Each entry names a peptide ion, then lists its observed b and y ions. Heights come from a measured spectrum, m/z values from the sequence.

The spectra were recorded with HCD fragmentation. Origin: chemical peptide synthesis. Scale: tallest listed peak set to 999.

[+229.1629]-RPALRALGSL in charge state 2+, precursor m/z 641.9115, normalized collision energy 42
132.102(180) y1,
219.134(190) y2,
276.155(40) y3,
365.235(20) y7(2+),
386.271(549) b1,
412.277(210) b5(2+),
447.795(30) b6(2+),
483.324(40) b2,
504.337(30) b7(2+),
532.848(90) b8(2+),
554.361(140) b3,
576.364(200) b9(2+),
616.378(60) y6,
667.445(70) b4,
729.462(40) y7,
800.499(40) y8,
897.552(999) y9

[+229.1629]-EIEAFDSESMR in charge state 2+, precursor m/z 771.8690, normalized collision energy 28
175.119(270) y1,
306.159(50) y2,
359.213(420) b1,
393.191(300) y3,
472.297(200) b2,
522.234(20) y4,
601.339(330) b3,
609.266(999) y5,
672.377(170) b4,
724.293(50) y6,
819.445(120) b5,
871.361(50) y7,
934.472(669) b6,
942.399(170) y8,
1021.504(50) b7,
1071.441(140) y9,
1150.547(150) b8,
1184.525(160) y10,
1237.579(70) b9,
1368.619(40) b10

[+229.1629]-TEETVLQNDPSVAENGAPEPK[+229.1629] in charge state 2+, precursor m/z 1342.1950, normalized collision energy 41
331.218(90) b1,
376.276(100) y1,
460.260(160) b2,
473.328(999) y2,
589.303(290) b3,
602.371(30) y3,
690.351(559) b4,
699.424(410) y4,
770.461(50) y5,
789.419(410) b5,
827.482(50) y6,
902.503(280) b6,
941.525(40) y7,
1030.562(110) b7,
1070.568(20) y8,
1141.605(30) y9,
1144.605(40) b8,
1259.632(150) b9,
1424.758(30) y12

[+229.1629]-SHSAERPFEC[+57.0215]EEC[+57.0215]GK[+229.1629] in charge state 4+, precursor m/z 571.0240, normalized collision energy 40
217.152(20) y2(2+),
227.634(110) b2(2+),
271.150(90) b3(2+),
297.168(60) y3(2+),
299.830(10) b6(3+),
306.669(20) b4(2+),
317.202(110) b1,
371.190(10) b5(2+),
376.276(270) y1,
381.203(20) b8(3+),
424.217(50) b9(3+),
433.297(999) y2,
449.241(140) b6(2+),
454.261(140) b2,
477.561(20) b10(3+),
497.767(20) b7(2+),
541.293(30) b3,
571.301(210) b8(2+),
593.328(599) y3,
612.330(30) b4,
635.823(539) b9(2+),
715.838(160) b10(2+),
722.370(150) y4,
741.373(60) b5,
780.359(230) b11(2+),
835.379(20) y11(2+),
844.880(80) b12(2+),
851.413(20) y5,
897.474(20) b6,
914.414(10) y13(2+)

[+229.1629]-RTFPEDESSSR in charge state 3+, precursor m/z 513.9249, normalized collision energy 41
175.119(490) y1,
193.639(160) b1(2+),
244.163(200) b2(2+),
262.151(90) y2,
317.697(100) b3(2+),
349.183(140) y3,
366.224(100) b4(2+),
386.271(50) b1,
430.745(220) b5(2+),
436.215(559) y4,
453.694(110) y8(2+),
487.319(40) b2,
488.258(999) b6(2+),
552.780(330) b7(2+),
565.258(709) y5,
596.296(180) b8(2+),
634.387(60) b3,
639.812(70) b9(2+),
680.285(609) y6,
683.328(90) b10(2+),
809.327(380) y7,
860.483(30) b5,
906.380(450) y8,
975.510(70) b6,
1053.448(100) y9,
1104.552(30) b7,
1154.496(60) y10,
1191.584(10) b8

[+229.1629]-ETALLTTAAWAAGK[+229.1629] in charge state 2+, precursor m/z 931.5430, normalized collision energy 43
359.213(509) b1,
376.276(250) y1,
433.297(440) y2,
460.260(579) b2,
504.334(390) y3,
531.298(999) b3,
575.371(340) y4,
644.382(819) b4,
757.466(370) b5,
761.451(170) y5,
832.488(110) y6,
858.513(140) b6,
903.525(70) y7,
959.561(60) b7,
1004.573(50) y8,
1030.598(70) b8,
1101.635(100) b9,
1105.620(60) y9,
1218.704(30) y10,
1287.715(10) b10,
1331.788(10) y11

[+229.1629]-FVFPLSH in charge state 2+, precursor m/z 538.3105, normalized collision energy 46
156.077(999) y1,
243.109(240) y2,
356.193(10) y3,
377.239(849) b1,
453.246(20) y4,
476.307(999) b2,
623.375(629) b3,
720.428(20) b4

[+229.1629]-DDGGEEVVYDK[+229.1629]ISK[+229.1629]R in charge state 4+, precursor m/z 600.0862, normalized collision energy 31
175.119(60) y1,
310.208(20) y3(2+),
345.197(40) b1,
363.922(999) y5(3+),
366.750(20) y4(2+),
402.264(20) y6(3+),
456.619(50) y7(3+),
460.224(80) b2,
489.641(80) y8(3+),
517.246(20) b3,
522.664(210) y9(3+),
545.379(70) y5(2+),
565.678(100) y10(3+),
574.267(50) b4,
602.893(30) y6(2+),
646.707(80) y13(3+),
684.424(120) y7(2+),
685.049(30) y14(3+),
703.310(70) b5,
733.958(100) y8(2+),
741.742(50) b14(3+),
783.493(30) y9(2+),
832.352(90) b6,
848.014(20) y10(2+),
931.421(30) b7

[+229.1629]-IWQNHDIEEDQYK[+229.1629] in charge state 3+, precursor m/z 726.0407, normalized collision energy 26
343.254(40) b1,
376.276(240) y1,
454.751(120) b5(2+),
512.264(999) b6(2+),
529.334(20) b2,
539.339(260) y2,
568.806(390) b7(2+),
633.327(470) b8(2+),
657.392(50) b3,
667.398(210) y3,
697.849(310) b9(2+),
703.344(60) y9(2+),
755.362(350) b10(2+),
760.365(20) y10(2+),
771.435(100) b4,
782.425(190) y4,
819.391(160) b11(2+),
900.923(50) b12(2+),
908.494(20) b5,
911.467(150) y5,
917.434(20) y12(2+),
1023.521(20) b6,
1040.510(150) y6,
1153.594(80) y7,
1268.621(40) y8

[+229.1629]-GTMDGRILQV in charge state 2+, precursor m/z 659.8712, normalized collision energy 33
246.145(100) y2,
287.192(80) b1,
359.229(40) y3,
388.239(60) b2,
424.218(190) b6(2+),
480.760(60) b7(2+),
519.280(80) b3,
537.302(160) b8(2+),
601.332(420) b9(2+),
634.307(989) b4,
685.436(999) y6,
691.328(20) b5,
800.462(30) y7,
931.503(30) y8,
1032.551(40) y9,
1073.598(20) b8

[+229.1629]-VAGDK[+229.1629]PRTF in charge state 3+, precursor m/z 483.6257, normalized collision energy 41
166.086(110) y1,
267.134(70) y2,
329.239(270) b1,
400.276(120) b2,
439.276(370) y5(2+),
457.297(140) b3,
465.295(440) b5(2+),
513.821(40) b6(2+),
520.288(240) y4,
560.819(100) y8(2+),
572.324(999) b4,
877.546(50) y5,
992.573(40) y6,
1120.631(140) y8